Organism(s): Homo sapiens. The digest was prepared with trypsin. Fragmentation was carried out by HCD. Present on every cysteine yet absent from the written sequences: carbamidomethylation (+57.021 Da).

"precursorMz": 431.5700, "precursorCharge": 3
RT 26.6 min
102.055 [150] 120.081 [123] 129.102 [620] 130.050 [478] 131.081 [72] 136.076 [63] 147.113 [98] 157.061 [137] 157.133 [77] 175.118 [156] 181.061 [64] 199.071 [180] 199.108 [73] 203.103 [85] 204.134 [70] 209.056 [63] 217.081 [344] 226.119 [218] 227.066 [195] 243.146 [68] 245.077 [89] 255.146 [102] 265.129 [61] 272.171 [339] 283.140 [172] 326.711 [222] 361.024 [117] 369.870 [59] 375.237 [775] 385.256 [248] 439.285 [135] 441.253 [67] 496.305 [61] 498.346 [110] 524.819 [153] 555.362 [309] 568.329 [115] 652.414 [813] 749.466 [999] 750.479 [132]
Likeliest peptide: [Acetyl]-DSGNKPPGLLPR (0.99)
PTMs: acetylation on the N-terminus; Theoretical neutral mass: 1291.6884 Da; Mass error: -0.2 ppm; Explained intensity: 67%; From protein: Glutathione S-transferase kappa 1 (GSTK1, Q9Y2Q3); Taxon: Homo sapiens; Residues whose order the peaks leave open: G8-L9
Ions assigned: 175.118 -> y1 +R; 272.171 -> y2 +P; 385.256 -> y3 +L; 555.362 -> y5 +GL; 652.414 -> y6 +P; 326.711 -> y6^2; 749.466 -> y7 +P; 375.237 -> y7^2; 439.285 -> y8^2 +K; 496.305 -> y9^2 +N; 524.819 -> y10^2 +G; 568.329 -> y11^2 +S; 245.077 -> b2 +[Acetyl]-DS; 255.146 -> y2-NH3; 227.066 -> b2-H2O; 130.050 -> a1; 217.081 -> a2; 243.146 -> internal NK